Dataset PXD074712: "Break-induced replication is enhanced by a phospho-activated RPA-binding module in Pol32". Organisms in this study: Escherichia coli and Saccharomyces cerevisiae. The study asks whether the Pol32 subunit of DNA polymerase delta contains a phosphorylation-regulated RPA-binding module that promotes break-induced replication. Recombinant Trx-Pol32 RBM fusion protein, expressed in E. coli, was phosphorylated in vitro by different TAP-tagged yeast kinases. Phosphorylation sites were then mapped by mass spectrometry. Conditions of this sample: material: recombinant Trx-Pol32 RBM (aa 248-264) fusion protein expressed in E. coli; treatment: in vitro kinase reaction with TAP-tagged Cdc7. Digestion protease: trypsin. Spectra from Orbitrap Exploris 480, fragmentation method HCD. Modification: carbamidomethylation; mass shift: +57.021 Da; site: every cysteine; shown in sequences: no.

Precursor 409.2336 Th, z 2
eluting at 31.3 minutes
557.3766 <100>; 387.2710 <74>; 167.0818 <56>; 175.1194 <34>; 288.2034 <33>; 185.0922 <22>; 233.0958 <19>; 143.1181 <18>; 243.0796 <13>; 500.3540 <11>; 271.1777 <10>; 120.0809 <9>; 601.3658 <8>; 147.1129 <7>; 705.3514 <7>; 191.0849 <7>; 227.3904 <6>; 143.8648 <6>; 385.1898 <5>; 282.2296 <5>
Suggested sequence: EMGLVLR [confident, 99%]
Mods: none
Chemical formula: C35H64N10O10S
Calculated mass: 816.4528 Da
Precursor mass error: -0.1 ppm
Explained intensity: 65%
From protein: Bifunctional aspartokinase/homoserine dehydrogenase 2 (metL, P00562)
Observed mass: 816.453 Da
Peak annotations:
557.3766 <100> [y5]; 387.2710 <74> [y3]; 167.0818 <56> [?]; 175.1194 <34> [y1]; 288.2034 <33> [y2]; 185.0922 <22> [?]; 233.0958 <19> [a2]; 143.1181 <18> [?]; 243.0796 <13> [b2-H2O]; 500.3540 <11> [y4]; 271.1777 <10> [y2-NH3]; 120.0809 <9> [?]; 601.3658 <8> [?]; 147.1129 <7> [?]; 705.3514 <7> [?]; 191.0849 <7> [?]; 227.3904 <6> [?]; 143.8648 <6> [?]; 385.1898 <5> [?]; 282.2296 <5> [?]